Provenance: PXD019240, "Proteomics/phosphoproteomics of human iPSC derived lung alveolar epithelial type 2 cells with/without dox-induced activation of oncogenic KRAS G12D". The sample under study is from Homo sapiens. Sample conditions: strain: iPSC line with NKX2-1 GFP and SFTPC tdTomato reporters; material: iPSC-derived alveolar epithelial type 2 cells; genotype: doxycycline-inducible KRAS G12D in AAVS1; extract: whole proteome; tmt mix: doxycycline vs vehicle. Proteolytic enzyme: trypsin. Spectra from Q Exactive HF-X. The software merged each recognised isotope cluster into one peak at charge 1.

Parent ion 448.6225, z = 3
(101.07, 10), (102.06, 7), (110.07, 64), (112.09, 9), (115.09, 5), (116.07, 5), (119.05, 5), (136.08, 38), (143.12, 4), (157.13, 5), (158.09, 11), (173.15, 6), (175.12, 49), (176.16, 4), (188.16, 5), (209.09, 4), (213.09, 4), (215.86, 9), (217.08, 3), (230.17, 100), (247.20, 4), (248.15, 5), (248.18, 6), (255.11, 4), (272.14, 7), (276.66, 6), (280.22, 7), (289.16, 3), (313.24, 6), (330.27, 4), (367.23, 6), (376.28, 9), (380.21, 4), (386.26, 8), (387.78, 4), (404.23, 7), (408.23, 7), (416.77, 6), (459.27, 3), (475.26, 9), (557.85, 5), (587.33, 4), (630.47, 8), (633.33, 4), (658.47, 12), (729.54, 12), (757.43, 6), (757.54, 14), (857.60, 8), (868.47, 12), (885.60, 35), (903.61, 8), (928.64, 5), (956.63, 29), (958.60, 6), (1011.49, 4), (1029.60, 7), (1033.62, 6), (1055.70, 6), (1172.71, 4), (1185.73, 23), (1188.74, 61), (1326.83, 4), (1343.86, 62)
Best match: [TMT6plex]-K[TMT6plex]AVQAVNR, 0.99
Modifications: a TMT 6/10/11-plex tag on the N-terminus and a TMT 6/10/11-plex tag on K1 | Calculated mass: 1342.8451 Da | Mass error: +0.5 ppm | Bond coverage: 7 of 7 | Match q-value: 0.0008 | Source protein: Cytoplasmic 60S subunit biogenesis factor ZNF622 (ZNF622, Q969S3) | Residues: 97-104 | Observed mass: 1342.846 Da | Residues the ladder does not order: none
Explained peaks: 101.07 Q immonium | 112.09 R-NH3 immonium | 158.09 y1-NH3 | 175.12 y1 | 230.17 intact tag | 272.14 y2-NH3 | 289.16 y2 | 459.27 y4 | 587.33 y5 | 630.47 a2 | 658.47 b2 | 729.54 a3 | 757.43 y7 | 757.54 b3 | 857.60 a4 | 885.60 b4 | 928.64 a5 | 956.63 b5 | 1055.70 b6 | 1343.86 prec